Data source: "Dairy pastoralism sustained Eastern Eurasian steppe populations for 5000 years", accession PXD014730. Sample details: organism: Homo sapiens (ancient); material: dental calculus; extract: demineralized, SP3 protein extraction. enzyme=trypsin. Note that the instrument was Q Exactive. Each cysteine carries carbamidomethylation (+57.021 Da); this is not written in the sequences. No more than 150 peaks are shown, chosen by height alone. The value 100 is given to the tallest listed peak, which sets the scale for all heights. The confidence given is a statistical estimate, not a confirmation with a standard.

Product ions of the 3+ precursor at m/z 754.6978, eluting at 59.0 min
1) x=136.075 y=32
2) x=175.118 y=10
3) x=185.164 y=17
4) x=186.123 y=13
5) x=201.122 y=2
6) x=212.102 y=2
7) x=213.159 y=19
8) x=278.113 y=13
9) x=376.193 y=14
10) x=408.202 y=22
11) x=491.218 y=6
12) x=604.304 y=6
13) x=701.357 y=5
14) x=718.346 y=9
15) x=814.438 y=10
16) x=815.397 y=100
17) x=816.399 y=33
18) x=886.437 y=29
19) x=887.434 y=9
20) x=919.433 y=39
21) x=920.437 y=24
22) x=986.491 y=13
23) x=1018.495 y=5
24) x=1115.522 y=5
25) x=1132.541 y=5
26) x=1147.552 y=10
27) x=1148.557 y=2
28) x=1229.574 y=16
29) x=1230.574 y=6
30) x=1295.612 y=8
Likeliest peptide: ERGLSTGLGDEGGFAPNLDSNR - 0.99
Molecular formula: C93H148N30O36
Precursor error: +1.9 ppm
Share of listed intensity explained: 64%
Backbone bonds with an ion: 12 of 21
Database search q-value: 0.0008
Precursor neutral mass: 2261.072 Da
Order not fixed by the main ion series: E1-G7, G9-D10, S20-N21
Annotated peaks:
175.118  y_1
201.122  int. LS
212.102  int. PN
376.193  y_3
408.202  y_7++
491.218  y_4
604.304  y_5
701.357  b_7
718.346  y_6
814.438  b_8
815.397  y_7
816.399  y_7 isotope
886.437  y_8
887.434  y_8 isotope
986.491  b_10
1115.522  b_11
1147.552  y_11
1148.557  y_11 isotope
1229.574  b_13
1230.574  b_13 isotope